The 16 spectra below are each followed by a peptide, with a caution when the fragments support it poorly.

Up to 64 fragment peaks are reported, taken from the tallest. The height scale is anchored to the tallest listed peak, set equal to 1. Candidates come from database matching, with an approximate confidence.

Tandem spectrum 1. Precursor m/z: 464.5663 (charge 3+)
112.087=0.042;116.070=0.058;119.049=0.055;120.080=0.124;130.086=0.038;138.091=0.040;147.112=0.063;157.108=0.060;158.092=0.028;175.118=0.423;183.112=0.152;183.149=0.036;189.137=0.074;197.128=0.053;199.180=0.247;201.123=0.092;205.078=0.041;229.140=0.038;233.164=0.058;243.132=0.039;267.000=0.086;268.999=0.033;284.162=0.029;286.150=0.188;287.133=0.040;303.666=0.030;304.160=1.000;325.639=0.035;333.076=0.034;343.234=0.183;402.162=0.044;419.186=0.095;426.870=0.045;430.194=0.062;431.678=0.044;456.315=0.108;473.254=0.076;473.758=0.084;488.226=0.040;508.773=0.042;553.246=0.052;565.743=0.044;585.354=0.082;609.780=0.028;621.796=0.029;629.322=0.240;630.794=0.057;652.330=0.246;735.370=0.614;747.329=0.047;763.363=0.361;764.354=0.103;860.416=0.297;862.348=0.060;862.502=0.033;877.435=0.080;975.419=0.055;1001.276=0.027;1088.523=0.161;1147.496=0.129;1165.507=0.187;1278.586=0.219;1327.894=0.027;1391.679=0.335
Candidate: IINVVGEPIDER + a calcium ion in place of two protons (+37.947 Da) (site open)
Probability correct: 90%
Alternative assignments: none close
Peak annotations: 112.087 -> imm R-NH3; 157.108 -> y(1)-H2O; 158.092 -> y(1)-NH3; 175.118 -> y(1); 199.180 -> a(2); 286.150 -> y(2)-H2O; 287.133 -> y(2)-NH3; 304.160 -> y(2); 402.162 -> y(3)-NH3; 419.186 -> y(3); 426.870 -> y(11) 3+; 629.322 -> y(5); 630.794 -> y(11)-H2O 2+; 735.370 -> a(7); 763.363 -> b(7); 860.416 -> b(8); 1088.523 -> b(10); 1147.496 -> y(10)-H2O; 1165.507 -> y(10); 1278.586 -> y(11); 1391.679 -> p

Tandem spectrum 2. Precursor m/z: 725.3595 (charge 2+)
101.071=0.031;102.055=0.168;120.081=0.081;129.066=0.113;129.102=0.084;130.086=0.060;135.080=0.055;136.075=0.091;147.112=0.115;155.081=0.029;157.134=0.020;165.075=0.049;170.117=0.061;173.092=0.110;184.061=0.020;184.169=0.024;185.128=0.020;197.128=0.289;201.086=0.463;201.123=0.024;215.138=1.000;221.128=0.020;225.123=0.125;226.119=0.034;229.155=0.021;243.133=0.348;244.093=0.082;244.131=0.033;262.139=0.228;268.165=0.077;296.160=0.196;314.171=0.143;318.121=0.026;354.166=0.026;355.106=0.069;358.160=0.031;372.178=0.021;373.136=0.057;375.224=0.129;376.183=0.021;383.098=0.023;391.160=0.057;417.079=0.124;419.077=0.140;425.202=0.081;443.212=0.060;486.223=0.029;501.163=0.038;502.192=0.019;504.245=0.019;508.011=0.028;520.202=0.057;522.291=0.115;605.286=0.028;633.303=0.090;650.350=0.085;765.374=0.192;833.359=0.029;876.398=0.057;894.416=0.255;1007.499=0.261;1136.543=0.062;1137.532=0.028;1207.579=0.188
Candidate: EIAELEDQFIDK
Probability correct: 99%
Alternative assignments: none close
Chemical formula: C64H100N14O24
Explained intensity: 76%
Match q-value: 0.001
Peak annotations: 101.071 -> imm Q; 102.055 -> a(1); 120.081 -> imm F; 129.102 -> y(1)-H2O; 130.086 -> y(1)-NH3; 147.112 -> y(1); 157.134 -> internal-IA-CO; 173.092 -> internal-AE-CO; 185.128 -> internal-IA; 201.086 -> internal-AE; 215.138 -> a(2); 225.123 -> b(2)-H2O; 243.133 -> b(2); 244.093 -> internal-DQ; 244.131 -> y(2)-H2O; 262.139 -> y(2); 296.160 -> b(3)-H2O; 314.171 -> b(3); 354.166 -> internal-ELE-H2O; 358.160 -> internal-LED; 372.178 -> internal-ELE; 373.136 -> internal-EDQ; 375.224 -> y(3); 376.183 -> internal-FID; 391.160 -> internal-DQF; 425.202 -> b(4)-H2O; 443.212 -> b(4); 504.245 -> internal-DQFI; 520.202 -> internal-EDQF; 522.291 -> y(4); 650.350 -> y(5); 765.374 -> y(6); 876.398 -> y(7)-H2O; 894.416 -> y(7); 1007.499 -> y(8); 1136.543 -> y(9); 1207.579 -> y(10)

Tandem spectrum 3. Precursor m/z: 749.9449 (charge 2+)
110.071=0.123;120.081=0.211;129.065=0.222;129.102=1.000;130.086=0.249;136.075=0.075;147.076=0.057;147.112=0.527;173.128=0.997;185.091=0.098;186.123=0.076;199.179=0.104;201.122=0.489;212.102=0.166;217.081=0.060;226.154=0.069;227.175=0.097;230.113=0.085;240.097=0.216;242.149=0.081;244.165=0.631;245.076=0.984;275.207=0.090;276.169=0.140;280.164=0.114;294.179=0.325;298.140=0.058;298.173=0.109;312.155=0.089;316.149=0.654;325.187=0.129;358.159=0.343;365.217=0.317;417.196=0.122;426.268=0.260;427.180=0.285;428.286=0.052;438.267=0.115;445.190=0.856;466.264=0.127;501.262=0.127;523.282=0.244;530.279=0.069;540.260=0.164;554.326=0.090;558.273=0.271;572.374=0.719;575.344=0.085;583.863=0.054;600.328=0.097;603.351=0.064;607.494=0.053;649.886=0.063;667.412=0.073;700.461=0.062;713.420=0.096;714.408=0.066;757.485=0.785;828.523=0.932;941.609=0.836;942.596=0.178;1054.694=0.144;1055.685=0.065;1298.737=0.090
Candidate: SLDEIIASK[+14.0157]PGVKK
Probability correct: 75%
Alternative assignments: SLDEIIASKPGVK[+14.0157]K [5%]
Peak annotations (best match): 129.102 -> y(1)-H2O; 130.086 -> y(1)-NH3; 147.112 -> y(1); 173.128 -> a(2); 199.179 -> internal-II-CO; 201.122 -> b(2); 217.081 -> internal-DE-CO; 227.175 -> internal-II; 245.076 -> internal-DE; 275.207 -> y(2); 298.140 -> b(3)-H2O; 316.149 -> b(3); 358.159 -> internal-LDE; 417.196 -> a(4); 427.180 -> b(4)-H2O; 445.190 -> b(4); 530.279 -> a(5); 540.260 -> b(5)-H2O; 558.273 -> b(5); 583.863 -> y(11)-NH3 2+; 649.886 -> y(12) 2+; 757.485 -> y(7); 828.523 -> y(8); 941.609 -> y(9); 1054.694 -> y(10)

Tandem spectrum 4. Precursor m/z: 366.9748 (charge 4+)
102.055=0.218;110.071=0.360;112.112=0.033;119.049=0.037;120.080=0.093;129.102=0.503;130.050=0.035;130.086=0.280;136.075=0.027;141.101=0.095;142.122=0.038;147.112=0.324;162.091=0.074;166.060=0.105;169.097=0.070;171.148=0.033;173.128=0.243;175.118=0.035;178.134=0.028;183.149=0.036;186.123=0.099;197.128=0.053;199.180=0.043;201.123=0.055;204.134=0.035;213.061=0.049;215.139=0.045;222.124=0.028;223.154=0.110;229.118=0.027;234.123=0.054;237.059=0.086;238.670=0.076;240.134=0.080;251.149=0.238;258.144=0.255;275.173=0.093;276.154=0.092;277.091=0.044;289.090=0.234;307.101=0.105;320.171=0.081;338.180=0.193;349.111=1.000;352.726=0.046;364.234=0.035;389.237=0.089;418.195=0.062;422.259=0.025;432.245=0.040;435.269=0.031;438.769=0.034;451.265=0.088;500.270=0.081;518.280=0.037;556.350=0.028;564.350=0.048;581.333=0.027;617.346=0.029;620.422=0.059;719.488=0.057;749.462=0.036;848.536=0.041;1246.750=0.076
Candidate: SIHILK[+57.0215]VVELEK
Probability correct: 75%
Alternative assignments: none close
Peak annotations: 102.055 -> imm E; 110.071 -> imm H; 129.102 -> y(1)-H2O; 130.086 -> y(1)-NH3; 147.112 -> y(1); 173.128 -> a(2); 201.123 -> b(2); 258.144 -> y(2)-H2O; 276.154 -> y(2); 320.171 -> b(3)-H2O; 338.180 -> b(3); 364.234 -> internal-IHI; 389.237 -> y(3); 422.259 -> y(10) 3+; 451.265 -> b(4); 500.270 -> y(4)-H2O; 518.280 -> y(4); 564.350 -> b(5); 617.346 -> y(5); 749.462 -> b(6); 848.536 -> b(7); 1246.750 -> y(10)-H2O

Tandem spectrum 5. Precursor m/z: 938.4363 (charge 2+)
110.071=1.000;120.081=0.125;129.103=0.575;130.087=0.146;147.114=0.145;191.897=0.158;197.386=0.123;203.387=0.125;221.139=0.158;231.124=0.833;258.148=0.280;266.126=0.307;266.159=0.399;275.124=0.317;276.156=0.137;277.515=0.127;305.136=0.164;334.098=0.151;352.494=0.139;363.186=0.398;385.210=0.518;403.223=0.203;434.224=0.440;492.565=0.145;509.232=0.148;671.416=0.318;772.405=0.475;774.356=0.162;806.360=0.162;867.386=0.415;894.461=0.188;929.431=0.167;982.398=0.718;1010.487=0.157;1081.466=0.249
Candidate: KHHQTYVN[+0.9840]GFNDASEK
Probability correct: 90%
Alternative assignments: none close
Chemical formula: C81H118N24O28
Explained intensity: 65%
Peak annotations: 110.071 -> imm H; 120.081 -> imm F; 129.103 -> y(1)-H2O; 130.087 -> y(1)-NH3; 147.114 -> y(1); 258.148 -> y(2)-H2O; 266.126 -> internal-HQ; 266.159 -> b(2); 275.124 -> internal-HH; 276.156 -> y(2); 363.186 -> y(3); 385.210 -> b(3)-H2O; 403.223 -> b(3); 434.224 -> y(4); 867.386 -> y(8); 894.461 -> b(7); 929.431 -> p-H2O 2+; 982.398 -> y(9); 1081.466 -> y(10)

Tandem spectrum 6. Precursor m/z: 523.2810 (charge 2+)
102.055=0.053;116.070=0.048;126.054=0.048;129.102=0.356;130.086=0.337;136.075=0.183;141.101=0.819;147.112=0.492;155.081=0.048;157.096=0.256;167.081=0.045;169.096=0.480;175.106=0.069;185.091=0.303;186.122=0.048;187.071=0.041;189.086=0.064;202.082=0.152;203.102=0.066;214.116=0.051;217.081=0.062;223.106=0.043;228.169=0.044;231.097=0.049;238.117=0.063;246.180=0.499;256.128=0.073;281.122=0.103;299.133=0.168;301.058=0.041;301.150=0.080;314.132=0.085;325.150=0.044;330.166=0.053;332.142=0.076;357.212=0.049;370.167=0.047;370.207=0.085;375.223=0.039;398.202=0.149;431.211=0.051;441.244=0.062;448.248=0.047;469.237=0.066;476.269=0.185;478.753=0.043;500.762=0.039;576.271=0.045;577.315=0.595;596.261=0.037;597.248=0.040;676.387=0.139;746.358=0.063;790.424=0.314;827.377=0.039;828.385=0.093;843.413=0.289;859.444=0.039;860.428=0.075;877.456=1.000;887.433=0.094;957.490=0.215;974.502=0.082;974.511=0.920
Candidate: APSNVTTEVK
Probability correct: 99%
Alternative assignments: none close
Chemical formula: C44H76N12O17
Explained intensity: 85%
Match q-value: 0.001
Peak annotations: 102.055 -> imm E; 129.102 -> y(1)-H2O; 130.086 -> y(1)-NH3; 141.101 -> a(2); 147.112 -> y(1); 157.096 -> internal-PS-CO; 167.081 -> internal-PS-H2O; 169.096 -> b(2); 175.106 -> internal-TT-CO; 185.091 -> internal-PS; 186.122 -> internal-NV-CO; 202.082 -> internal-SN; 203.102 -> internal-TT; 214.116 -> internal-NV; 228.169 -> y(2)-H2O; 231.097 -> internal-TE; 238.117 -> b(3)-H2O; 246.180 -> y(2); 256.128 -> b(3); 281.122 -> internal-PSN-H2O; 299.133 -> internal-PSN; 301.150 -> internal-SNV; 314.132 -> internal-TTE-H2O; 330.166 -> internal-TEV; 332.142 -> internal-TTE; 357.212 -> y(3)-H2O; 370.167 -> b(4); 375.223 -> y(3); 398.202 -> internal-PSNV; 431.211 -> internal-VTTE; 441.244 -> a(5); 469.237 -> b(5); 476.269 -> y(4); 478.753 -> y(9)-H2O 2+; 577.315 -> y(5); 676.387 -> y(6); 790.424 -> y(7); 859.444 -> y(8)-H2O; 860.428 -> y(8)-NH3; 877.456 -> y(8); 957.490 -> y(9)-NH3; 974.511 -> y(9)

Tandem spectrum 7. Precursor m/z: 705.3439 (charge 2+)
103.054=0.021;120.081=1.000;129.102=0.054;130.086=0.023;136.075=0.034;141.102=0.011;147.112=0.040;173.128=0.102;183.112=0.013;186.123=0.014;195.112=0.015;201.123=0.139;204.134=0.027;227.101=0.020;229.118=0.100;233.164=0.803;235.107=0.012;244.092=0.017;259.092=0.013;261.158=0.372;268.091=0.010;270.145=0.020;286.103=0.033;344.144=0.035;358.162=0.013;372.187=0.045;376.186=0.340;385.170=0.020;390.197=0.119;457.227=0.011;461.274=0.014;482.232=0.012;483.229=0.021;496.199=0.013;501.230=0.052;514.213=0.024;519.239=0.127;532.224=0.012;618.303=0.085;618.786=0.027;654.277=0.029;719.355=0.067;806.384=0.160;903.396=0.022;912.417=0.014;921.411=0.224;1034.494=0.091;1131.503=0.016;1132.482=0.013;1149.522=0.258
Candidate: FLDLDSTVEEGGK
Probability correct: 75%
Alternative assignments: none close
Peak annotations: 120.081 -> imm F; 129.102 -> y(1)-H2O; 130.086 -> y(1)-NH3; 147.112 -> y(1); 173.128 -> internal-TV-CO; 183.112 -> internal-TV-H2O; 186.123 -> y(2)-H2O; 201.123 -> internal-TV; 204.134 -> y(2); 229.118 -> internal-LD; 233.164 -> a(2); 244.092 -> internal-EGG; 259.092 -> internal-EE; 261.158 -> b(2); 344.144 -> internal-DLD; 358.162 -> internal-VEE; 372.187 -> y(4)-H2O; 376.186 -> b(3); 390.197 -> y(4); 457.227 -> internal-LDLD; 501.230 -> y(5)-H2O; 519.239 -> y(5); 618.303 -> y(6); 719.355 -> y(7); 806.384 -> y(8); 903.396 -> y(9)-H2O; 921.411 -> y(9); 1034.494 -> y(10); 1131.503 -> b(10)-H2O; 1132.482 -> y(11)-NH3; 1149.522 -> b(10)

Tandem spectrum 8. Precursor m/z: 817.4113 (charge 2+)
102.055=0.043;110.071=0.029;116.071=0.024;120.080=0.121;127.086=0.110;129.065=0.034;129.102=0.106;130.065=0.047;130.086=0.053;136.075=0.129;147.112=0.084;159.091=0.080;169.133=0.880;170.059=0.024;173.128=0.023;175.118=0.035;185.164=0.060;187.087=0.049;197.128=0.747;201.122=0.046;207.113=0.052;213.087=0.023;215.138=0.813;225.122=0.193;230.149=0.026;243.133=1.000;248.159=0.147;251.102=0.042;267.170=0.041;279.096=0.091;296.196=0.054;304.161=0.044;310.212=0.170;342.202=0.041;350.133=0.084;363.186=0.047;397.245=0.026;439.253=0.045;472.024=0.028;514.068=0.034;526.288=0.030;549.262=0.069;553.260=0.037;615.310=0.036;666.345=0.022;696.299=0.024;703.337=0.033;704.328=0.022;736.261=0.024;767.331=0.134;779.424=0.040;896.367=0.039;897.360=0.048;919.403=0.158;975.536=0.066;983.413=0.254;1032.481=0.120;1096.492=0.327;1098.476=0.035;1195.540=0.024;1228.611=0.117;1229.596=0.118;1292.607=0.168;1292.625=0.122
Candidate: ELVPVLSEAM[+15.9949]WDTK
Probability correct: 99%
Alternative assignments: none close
Chemical formula: C73H116N16O24S
Explained intensity: 74%
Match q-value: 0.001
Peak annotations: 102.055 -> a(1); 129.102 -> y(1)-H2O; 130.086 -> y(1)-NH3; 147.112 -> y(1); 159.091 -> imm W; 169.133 -> internal-VP-CO; 173.128 -> internal-LS-CO; 197.128 -> internal-VP; 201.122 -> internal-LS; 215.138 -> a(2); 225.122 -> b(2)-H2O; 230.149 -> y(2)-H2O; 243.133 -> b(2); 248.159 -> y(2); 296.196 -> internal-VPV; 310.212 -> internal-LVP; 342.202 -> b(3); 363.186 -> y(3); 397.245 -> internal-PVLS; 439.253 -> b(4); 526.288 -> internal-PVLSE; 549.262 -> y(4); 696.299 -> y(5); 703.337 -> y(6)-CH4SO; 767.331 -> y(6); 896.367 -> y(7); 983.413 -> y(8); 1096.492 -> y(9); 1195.540 -> y(10); 1228.611 -> y(11)-CH4SO; 1292.625 -> y(11)

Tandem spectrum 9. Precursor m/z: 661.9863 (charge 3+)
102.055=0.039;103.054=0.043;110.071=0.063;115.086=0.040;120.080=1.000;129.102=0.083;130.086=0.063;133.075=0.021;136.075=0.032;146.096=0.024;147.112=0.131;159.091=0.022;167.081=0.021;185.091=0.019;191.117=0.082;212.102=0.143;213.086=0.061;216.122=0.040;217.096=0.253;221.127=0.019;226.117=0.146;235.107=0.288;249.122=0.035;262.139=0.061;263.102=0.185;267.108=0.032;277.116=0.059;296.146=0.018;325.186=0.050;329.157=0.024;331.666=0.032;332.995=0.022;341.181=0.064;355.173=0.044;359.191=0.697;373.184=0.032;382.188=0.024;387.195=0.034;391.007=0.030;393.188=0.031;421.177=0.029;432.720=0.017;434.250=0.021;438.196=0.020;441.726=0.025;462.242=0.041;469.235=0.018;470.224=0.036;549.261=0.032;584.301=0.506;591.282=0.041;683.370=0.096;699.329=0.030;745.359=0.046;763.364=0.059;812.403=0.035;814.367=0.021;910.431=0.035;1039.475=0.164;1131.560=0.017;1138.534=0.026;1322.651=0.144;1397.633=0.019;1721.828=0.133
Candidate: FD[+14.0157]PNVHEATFEVPQPDK
Probability correct: 75%
Alternative assignments: FDPNVHE[+14.0157]ATFEVPQPDK [5%]
Peak annotations (best match): 102.055 -> imm E; 110.071 -> imm H; 120.080 -> imm F; 129.102 -> y(1)-H2O; 130.086 -> y(1)-NH3; 147.112 -> y(1); 185.091 -> internal-PD-CO; 212.102 -> internal-PN; 213.086 -> internal-PD; 226.117 -> internal-PQ; 249.122 -> a(2); 262.139 -> y(2); 267.108 -> internal-HE; 277.116 -> b(2); 325.186 -> internal-VPQ; 341.181 -> y(3)-H2O; 359.191 -> y(3); 438.196 -> internal-PQPD; 469.235 -> y(4)-H2O; 470.224 -> y(4)-NH3; 584.301 -> y(5); 683.370 -> y(6); 699.329 -> y(12) 2+; 812.403 -> y(7); 910.431 -> y(16)-NH3 2+; 1131.560 -> y(10)

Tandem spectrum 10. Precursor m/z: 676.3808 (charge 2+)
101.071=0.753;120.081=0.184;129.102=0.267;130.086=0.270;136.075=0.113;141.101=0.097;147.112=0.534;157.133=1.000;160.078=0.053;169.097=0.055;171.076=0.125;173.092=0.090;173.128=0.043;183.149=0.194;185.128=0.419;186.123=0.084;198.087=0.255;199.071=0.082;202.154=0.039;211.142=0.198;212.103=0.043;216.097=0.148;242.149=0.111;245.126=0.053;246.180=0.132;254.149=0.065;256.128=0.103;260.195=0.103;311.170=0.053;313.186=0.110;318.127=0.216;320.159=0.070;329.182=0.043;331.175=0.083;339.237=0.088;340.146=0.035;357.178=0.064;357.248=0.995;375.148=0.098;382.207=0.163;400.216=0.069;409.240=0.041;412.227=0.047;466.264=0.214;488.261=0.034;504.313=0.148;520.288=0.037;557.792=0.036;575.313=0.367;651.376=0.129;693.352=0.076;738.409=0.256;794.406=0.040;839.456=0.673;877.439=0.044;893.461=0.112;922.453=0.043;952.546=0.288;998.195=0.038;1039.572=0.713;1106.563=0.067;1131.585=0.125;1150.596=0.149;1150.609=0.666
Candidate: ALQSLTSK[+57.0215]GYVK
Probability correct: 90%
Alternative assignments: none close
Chemical formula: C60H102N16O19
Explained intensity: 66%
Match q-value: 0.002
Peak annotations: 101.071 -> imm Q; 129.102 -> y(1)-H2O; 130.086 -> y(1)-NH3; 136.075 -> imm Y; 147.112 -> y(1); 157.133 -> a(2); 185.128 -> b(2); 198.087 -> internal-QS-H2O; 216.097 -> internal-QS; 242.149 -> internal-LQ; 246.180 -> y(2); 311.170 -> internal-LQS-H2O; 313.186 -> b(3); 320.159 -> internal-GYV; 329.182 -> internal-LQS; 382.207 -> b(4)-H2O; 400.216 -> b(4); 409.240 -> y(3); 466.264 -> y(4); 520.288 -> y(9) 2+; 575.313 -> y(10)-H2O 2+; 651.376 -> y(5); 738.409 -> y(6); 839.456 -> y(7); 952.546 -> y(8); 1039.572 -> y(9); 1106.563 -> b(10); 1150.609 -> y(10)-NH3

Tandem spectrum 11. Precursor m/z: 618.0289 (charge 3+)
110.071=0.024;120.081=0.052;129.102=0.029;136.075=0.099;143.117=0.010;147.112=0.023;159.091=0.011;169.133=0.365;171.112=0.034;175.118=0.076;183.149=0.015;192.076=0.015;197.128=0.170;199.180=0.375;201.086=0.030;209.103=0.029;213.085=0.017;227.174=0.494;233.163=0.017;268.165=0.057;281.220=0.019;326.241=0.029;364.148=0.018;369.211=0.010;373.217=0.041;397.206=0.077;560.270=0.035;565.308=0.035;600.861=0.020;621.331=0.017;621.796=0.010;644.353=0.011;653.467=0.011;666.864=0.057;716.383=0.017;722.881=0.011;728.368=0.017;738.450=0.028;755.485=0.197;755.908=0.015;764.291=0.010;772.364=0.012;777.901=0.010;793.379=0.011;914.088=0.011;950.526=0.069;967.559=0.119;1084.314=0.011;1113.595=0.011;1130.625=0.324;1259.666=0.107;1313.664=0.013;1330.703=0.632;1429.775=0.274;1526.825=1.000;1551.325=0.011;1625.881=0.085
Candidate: LLVPVAEYPDLLRPTR
Probability correct: 99%
Alternative assignments: none close
Chemical formula: C86H142N22O23
Explained intensity: 89%
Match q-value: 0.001
Peak annotations: 136.075 -> imm Y; 143.117 -> internal-VA-CO; 169.133 -> internal-VP-CO; 171.112 -> internal-VA; 175.118 -> y(1); 197.128 -> internal-VP; 199.180 -> a(2); 201.086 -> internal-AE; 213.085 -> internal-PD; 227.174 -> b(2); 268.165 -> internal-PVA; 326.241 -> b(3); 364.148 -> internal-AEY; 373.217 -> y(3); 397.206 -> internal-PVAE; 560.270 -> internal-PVAEY; 621.331 -> y(10)-H2O 2+; 738.450 -> y(6)-NH3; 755.485 -> y(6); 967.559 -> y(8); 1113.595 -> y(9)-NH3; 1130.625 -> y(9); 1259.666 -> y(10); 1313.664 -> y(11)-NH3; 1330.703 -> y(11); 1429.775 -> y(12); 1526.825 -> y(13); 1625.881 -> y(14)

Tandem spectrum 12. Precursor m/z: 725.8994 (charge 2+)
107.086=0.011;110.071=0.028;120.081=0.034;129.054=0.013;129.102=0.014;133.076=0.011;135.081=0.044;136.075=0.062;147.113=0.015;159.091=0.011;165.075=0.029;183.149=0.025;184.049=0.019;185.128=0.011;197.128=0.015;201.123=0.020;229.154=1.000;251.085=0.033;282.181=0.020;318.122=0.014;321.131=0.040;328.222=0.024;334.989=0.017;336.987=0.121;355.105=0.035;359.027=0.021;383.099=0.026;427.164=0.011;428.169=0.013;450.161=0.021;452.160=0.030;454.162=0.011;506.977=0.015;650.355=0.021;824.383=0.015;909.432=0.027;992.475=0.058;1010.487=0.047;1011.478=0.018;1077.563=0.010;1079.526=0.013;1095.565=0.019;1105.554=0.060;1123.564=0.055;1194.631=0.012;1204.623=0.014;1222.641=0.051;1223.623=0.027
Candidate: ISVVGGHSGDTIVPL
Probability correct: 85%
Alternative assignments: none close
Chemical formula: C64H107N17O21
Explained intensity: 64%
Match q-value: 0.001
Peak annotations: 110.071 -> imm H; 197.128 -> internal-VP; 201.123 -> b(2); 229.154 -> y(2); 282.181 -> b(3)-H2O; 328.222 -> y(3); 650.355 -> b(7); 909.432 -> b(10); 992.475 -> b(11)-H2O; 1010.487 -> b(11); 1105.554 -> b(12)-H2O; 1123.564 -> b(12); 1204.623 -> b(13)-H2O; 1222.641 -> b(13)

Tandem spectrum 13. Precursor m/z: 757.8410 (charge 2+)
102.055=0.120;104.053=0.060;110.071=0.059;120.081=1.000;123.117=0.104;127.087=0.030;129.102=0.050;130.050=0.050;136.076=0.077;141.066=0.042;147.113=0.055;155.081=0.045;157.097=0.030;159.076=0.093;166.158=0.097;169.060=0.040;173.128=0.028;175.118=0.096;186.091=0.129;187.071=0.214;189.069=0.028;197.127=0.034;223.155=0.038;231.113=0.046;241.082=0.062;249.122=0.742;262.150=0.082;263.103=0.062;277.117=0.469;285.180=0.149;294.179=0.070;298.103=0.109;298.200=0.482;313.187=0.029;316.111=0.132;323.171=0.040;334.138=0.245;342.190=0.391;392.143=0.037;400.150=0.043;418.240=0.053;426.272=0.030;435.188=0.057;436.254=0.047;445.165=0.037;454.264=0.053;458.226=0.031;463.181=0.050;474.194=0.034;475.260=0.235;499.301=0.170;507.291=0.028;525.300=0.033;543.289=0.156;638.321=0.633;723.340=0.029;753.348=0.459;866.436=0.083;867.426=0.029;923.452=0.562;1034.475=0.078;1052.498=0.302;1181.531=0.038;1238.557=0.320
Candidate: unknown

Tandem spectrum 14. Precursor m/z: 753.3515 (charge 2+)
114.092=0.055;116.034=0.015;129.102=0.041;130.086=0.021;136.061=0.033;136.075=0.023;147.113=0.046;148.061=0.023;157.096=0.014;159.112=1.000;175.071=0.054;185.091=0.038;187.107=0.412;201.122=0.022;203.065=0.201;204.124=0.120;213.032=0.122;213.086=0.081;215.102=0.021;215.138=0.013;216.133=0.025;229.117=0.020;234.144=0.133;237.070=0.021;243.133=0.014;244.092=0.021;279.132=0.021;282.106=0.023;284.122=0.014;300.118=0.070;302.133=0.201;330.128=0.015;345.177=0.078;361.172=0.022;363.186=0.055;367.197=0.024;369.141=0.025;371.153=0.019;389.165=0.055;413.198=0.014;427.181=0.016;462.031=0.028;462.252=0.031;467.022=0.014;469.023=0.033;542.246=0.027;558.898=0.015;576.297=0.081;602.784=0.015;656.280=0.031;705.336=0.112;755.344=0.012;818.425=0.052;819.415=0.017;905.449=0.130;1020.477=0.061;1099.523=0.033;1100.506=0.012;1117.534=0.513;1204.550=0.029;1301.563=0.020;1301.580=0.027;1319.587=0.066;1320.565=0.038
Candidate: SVDSPDSLENVESK
Probability correct: 99%
Alternative assignments: none close
Chemical formula: C61H100N16O28
Explained intensity: 84%
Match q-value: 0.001
Peak annotations: 129.102 -> y(1)-H2O; 130.086 -> y(1)-NH3; 147.113 -> y(1); 157.096 -> internal-SP-CO; 159.112 -> a(2); 175.071 -> internal-DS-CO; 185.091 -> internal-SP; 187.107 -> b(2); 201.122 -> internal-SL; 203.065 -> internal-DS; 213.086 -> internal-PD; 215.102 -> internal-VD; 215.138 -> internal-LE-CO; 216.133 -> y(2)-H2O; 229.117 -> internal-VE; 234.144 -> y(2); 243.133 -> internal-LE; 244.092 -> internal-EN; 282.106 -> internal-DSP-H2O; 284.122 -> b(3)-H2O; 300.118 -> internal-DSP; 302.133 -> b(3); 345.177 -> y(3)-H2O; 361.172 -> a(4); 363.186 -> y(3); 371.153 -> b(4)-H2O; 389.165 -> b(4); 413.198 -> internal-PDSL; 462.252 -> y(4); 542.246 -> internal-PDSLE; 576.297 -> y(5); 602.784 -> y(11) 2+; 705.336 -> y(6); 818.425 -> y(7); 905.449 -> y(8); 1020.477 -> y(9); 1099.523 -> y(10)-H2O; 1100.506 -> y(10)-NH3; 1117.534 -> y(10); 1204.550 -> y(11); 1301.580 -> y(12)-H2O; 1319.587 -> y(12)

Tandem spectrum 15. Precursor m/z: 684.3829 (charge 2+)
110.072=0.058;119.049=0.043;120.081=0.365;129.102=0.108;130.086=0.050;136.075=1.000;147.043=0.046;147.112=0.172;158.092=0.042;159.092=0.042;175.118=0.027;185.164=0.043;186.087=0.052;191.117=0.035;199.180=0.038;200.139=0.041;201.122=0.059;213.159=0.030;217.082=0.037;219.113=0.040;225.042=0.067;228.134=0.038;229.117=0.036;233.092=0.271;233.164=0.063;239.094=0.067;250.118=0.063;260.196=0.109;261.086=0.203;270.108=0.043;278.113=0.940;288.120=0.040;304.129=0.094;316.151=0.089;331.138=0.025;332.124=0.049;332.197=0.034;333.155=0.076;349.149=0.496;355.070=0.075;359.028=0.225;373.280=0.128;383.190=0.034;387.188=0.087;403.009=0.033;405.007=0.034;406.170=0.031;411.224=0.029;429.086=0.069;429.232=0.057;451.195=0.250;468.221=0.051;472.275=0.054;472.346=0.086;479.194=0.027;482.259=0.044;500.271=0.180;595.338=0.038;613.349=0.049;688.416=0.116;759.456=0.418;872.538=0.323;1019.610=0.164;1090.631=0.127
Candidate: no confident match

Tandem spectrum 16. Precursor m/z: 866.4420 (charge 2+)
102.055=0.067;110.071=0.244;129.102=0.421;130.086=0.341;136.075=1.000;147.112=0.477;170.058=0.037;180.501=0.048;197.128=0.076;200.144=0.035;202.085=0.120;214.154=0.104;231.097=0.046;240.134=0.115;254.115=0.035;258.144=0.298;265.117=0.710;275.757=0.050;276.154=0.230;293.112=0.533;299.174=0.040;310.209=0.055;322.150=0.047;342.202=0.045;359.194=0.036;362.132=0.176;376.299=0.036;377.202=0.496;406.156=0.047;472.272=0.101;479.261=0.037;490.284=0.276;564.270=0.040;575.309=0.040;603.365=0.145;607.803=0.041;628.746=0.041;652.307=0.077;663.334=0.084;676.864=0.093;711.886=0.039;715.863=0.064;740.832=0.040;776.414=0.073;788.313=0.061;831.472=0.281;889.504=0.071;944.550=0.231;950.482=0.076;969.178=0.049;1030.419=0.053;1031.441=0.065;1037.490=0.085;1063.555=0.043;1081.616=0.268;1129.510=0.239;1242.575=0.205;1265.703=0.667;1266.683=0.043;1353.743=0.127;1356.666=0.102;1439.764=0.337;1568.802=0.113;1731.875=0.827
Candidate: unidentified

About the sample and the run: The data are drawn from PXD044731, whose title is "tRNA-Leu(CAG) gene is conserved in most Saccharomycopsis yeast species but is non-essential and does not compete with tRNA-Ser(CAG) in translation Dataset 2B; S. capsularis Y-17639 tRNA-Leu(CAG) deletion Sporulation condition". The sample was prepared from Saccharomycopsis capsularis. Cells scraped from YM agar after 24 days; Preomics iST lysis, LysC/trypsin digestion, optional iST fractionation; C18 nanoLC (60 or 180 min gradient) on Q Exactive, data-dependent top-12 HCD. The proteins had been digested by trypsin. The experiment used Q Exactive as its mass spectrometer. Fragments with a clear isotope pattern were recalculated as singly charged ions.